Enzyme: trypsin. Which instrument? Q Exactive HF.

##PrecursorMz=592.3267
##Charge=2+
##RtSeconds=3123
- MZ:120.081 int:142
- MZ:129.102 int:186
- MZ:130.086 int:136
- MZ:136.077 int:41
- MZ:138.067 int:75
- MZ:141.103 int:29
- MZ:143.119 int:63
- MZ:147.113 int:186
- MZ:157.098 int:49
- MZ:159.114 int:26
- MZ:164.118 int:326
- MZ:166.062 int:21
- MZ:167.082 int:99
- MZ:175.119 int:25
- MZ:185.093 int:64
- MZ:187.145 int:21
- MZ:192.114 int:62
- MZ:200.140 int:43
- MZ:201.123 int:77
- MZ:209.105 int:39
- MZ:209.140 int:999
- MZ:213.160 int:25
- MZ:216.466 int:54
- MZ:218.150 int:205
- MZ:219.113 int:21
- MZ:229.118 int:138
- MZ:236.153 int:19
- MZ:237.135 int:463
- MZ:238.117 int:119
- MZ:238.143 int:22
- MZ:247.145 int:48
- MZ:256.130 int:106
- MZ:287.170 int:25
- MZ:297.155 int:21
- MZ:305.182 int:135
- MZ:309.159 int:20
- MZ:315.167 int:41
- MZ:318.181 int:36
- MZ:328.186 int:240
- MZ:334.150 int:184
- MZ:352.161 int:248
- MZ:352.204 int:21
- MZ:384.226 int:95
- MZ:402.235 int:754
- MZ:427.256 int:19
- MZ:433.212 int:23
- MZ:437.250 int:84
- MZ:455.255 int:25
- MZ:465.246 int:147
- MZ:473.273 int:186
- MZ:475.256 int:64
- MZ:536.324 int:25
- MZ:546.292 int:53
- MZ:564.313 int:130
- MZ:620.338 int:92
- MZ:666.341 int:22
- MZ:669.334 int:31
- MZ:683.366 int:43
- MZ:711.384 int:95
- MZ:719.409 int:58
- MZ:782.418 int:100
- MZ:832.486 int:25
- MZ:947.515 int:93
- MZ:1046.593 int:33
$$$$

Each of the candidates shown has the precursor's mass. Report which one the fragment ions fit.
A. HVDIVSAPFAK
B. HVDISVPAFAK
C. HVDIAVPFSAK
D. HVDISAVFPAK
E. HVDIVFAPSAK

Choice E (HVDIVFAPSAK). Matched b and y ions by option: 11 for A, 9 for B, 11 for C, 9 for D and 16 for E.

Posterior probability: 99%
Marked peaks: 147.113 -> y1, 218.150 -> y2, 305.182 -> y3, 402.235 -> y4, 473.273 -> y5, 620.338 -> y6, 719.409 -> y7, 832.486 -> y8, 947.515 -> y9, 1046.593 -> y10, 237.135 -> b2, 352.161 -> b3, 465.246 -> b4, 564.313 -> b5, 711.384 -> b6, 782.418 -> b7, 129.102 -> y1-H2O, 130.086 -> y1-NH3, 200.140 -> y2-H2O, 201.123 -> y2-NH3, 287.170 -> y3-H2O, 384.226 -> y4-H2O, 334.150 -> b3-H2O, 209.140 -> a2, 437.250 -> a4, 157.098 -> int PS-CO, 167.082 -> int PS-H2O, 185.093 -> int PS, 213.160 -> int IV, 219.113 -> int FA, 229.118 -> int DI, 238.117 -> int APS-H2O, 247.145 -> int VF, 256.130 -> int APS, 318.181 -> int VFA, 328.186 -> int VDI, 427.256 -> int VDIV, 475.256 -> int DIVF, 120.081 -> immonium F